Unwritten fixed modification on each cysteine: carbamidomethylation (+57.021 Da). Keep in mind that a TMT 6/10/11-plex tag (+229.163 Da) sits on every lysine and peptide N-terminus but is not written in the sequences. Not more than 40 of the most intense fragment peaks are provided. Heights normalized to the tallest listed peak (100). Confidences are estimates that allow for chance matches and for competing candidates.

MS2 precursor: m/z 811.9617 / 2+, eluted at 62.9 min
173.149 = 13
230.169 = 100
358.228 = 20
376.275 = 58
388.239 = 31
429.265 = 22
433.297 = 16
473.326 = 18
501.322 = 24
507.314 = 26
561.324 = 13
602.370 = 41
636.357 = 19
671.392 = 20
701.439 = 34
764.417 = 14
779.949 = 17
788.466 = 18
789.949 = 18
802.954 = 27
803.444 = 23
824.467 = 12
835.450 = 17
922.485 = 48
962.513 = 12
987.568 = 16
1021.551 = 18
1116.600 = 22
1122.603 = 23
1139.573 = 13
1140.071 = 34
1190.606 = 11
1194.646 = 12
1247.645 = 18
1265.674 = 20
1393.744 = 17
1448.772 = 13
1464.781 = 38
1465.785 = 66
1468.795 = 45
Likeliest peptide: GTITVSAQEMK
Probability: 0.99
PTMs: only the fixed ones
Chemical formula: C64[13C]8H125N15[15N]2O22S
Theoretical neutral mass: 1621.9115 Da
Mass error: -1.6 ppm
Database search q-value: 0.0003
Protein's organism: Felis catus
Measured neutral mass: 1621.909 Da
Annotated peaks: cleaved tag = 230.169 | y1 = 376.275 | b2 = 388.239 | a3 = 473.326 | b3 = 501.322 | y2 = 507.314 | b4 = 602.370 | y3 = 636.357 | b5 = 701.439 | y4 = 764.417 | b6 = 788.466 | precursor-H2O^2+ = 802.954 | precursor-NH3^2+ = 803.444 | y5 = 835.450 | y6 = 922.485 | b8 = 987.568 | y7 = 1021.551 | b9 = 1116.600 | y8 = 1122.603 | b10 = 1247.645

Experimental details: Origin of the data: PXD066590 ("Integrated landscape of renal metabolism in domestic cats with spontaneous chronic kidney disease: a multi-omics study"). Source species: Felis catus. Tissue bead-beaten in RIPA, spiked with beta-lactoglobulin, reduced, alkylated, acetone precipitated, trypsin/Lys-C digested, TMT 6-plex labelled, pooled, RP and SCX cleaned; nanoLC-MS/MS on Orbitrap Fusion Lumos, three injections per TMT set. Experimental condition: material: kidney cortex. Cleaved with trypsin. MS used: Orbitrap Fusion Lumos.